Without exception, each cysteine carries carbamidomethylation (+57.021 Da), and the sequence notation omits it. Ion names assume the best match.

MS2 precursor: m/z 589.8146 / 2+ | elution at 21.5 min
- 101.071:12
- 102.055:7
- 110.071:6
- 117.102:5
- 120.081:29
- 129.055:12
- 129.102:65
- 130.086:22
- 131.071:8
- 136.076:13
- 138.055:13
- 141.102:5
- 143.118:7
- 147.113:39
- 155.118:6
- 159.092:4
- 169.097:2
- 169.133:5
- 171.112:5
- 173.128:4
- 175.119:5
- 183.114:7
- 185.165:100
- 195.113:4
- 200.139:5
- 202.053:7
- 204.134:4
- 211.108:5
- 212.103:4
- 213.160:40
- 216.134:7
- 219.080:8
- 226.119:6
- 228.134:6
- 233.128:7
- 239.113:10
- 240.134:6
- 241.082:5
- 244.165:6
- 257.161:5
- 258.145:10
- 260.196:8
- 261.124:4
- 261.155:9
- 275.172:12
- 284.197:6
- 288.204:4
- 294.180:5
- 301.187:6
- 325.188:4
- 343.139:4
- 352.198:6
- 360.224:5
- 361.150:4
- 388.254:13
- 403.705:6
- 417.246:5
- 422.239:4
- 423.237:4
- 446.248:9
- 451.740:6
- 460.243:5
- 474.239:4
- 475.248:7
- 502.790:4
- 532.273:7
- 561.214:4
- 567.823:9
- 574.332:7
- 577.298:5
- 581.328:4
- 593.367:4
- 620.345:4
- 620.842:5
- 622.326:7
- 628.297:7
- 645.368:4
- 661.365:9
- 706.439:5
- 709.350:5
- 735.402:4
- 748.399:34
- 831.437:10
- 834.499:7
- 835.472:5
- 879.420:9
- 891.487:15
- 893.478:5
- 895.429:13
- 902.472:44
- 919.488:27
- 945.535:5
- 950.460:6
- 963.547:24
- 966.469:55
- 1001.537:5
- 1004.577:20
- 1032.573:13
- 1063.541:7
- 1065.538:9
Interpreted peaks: 101.07: Imm-Q, 129.10: y1-H2O, 130.09: y1-NH3, 147.11: y1, 159.09: Imm-W, 185.17: a2, 213.16: b2, 257.16: y2-H2O, 258.15: y2-NH3, 275.17: y2, 284.20: b3, 343.14: int. SSW-H2O, 361.15: int. SSW, 388.25: y3, 574.33: y4, 661.37: y5, 748.40: y6, 831.44: y7-CH4SO, 895.43: y7, 902.47: y8-CH4SO, 966.47: y8, 1001.54: y9-CH4SO, 1065.54: y9
Candidate: IVAM[Oxidation]SSWLQK (prob. 0.99)
PTMs: oxidation on M4
Intensity explained: 49%
Bonds covered: 9 of 9
From protein: Apolipoprotein B-100 (APOB, P04114)
Organism: Homo sapiens
Observed mass: 1177.615 Da
Residues the ladder does not order: none

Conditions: The sample derives from Homo sapiens. HDL isolated from plasma, digested; peptides separated by strong cation exchange in salt steps (2–500 mM) followed by reversed-phase LC-MS/MS on a Q Exactive. Conditions of this sample: material: high density lipoprotein (HDL) particles; clinical group: chronic heart failure, NYHA class IIIb; fraction: SCX salt step 50 mM; method: 2D SCX/RP LC-MS/MS, Q Exactive. Fragmentation type: HCD.